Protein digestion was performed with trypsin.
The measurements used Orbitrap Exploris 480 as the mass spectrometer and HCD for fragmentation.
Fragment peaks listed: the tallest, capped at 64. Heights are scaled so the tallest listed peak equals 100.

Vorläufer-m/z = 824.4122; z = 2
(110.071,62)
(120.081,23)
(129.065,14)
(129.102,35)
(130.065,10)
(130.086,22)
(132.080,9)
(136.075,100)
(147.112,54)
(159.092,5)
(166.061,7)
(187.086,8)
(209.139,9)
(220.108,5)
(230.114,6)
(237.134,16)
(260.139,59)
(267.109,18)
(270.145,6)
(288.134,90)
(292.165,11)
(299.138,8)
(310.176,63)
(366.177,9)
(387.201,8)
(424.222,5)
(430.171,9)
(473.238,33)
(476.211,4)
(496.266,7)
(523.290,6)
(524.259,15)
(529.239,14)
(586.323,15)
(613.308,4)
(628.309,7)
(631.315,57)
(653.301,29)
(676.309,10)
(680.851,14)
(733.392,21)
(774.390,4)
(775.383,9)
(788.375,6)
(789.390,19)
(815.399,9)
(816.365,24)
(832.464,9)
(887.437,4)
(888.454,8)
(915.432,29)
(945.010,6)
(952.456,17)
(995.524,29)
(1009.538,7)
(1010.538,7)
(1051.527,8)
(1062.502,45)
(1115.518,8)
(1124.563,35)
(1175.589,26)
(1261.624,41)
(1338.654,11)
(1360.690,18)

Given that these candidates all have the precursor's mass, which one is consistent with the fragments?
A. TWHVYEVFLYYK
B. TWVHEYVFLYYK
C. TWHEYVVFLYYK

(B)
Matching the b and y ions to the spectrum gives 16 for A, 21 for B and 14 for C.

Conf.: 99%
Peaks accounted for:
110.071 → immonium H
120.081 → immonium F
129.102 → y1-H2O+
130.086 → y1-NH3+
136.075 → immonium Y
147.112 → y1+
159.092 → immonium W
209.139 → int VH-CO
237.134 → int VH
260.139 → a2+
267.109 → int HE
288.134 → b2+
292.165 → y2-H2O+
310.176 → y2+
366.177 → int VHE
387.201 → b3+
424.222 → int FLY
430.171 → int HEY
473.238 → y3+
496.266 → a4+
523.290 → int YVFL
524.259 → b4+
529.239 → int VHEY
586.323 → y4+
631.315 → y9++
653.301 → b5+
680.851 → y10++
733.392 → y5+
788.375 → a6+
815.399 → prec-H2O++
816.365 → b6+
832.464 → y6+
887.437 → a7+
915.432 → b7+
995.524 → y7+
1062.502 → b8+
1124.563 → y8+
1175.589 → b9+
1261.624 → y9+
1338.654 → b10+
1360.690 → y10+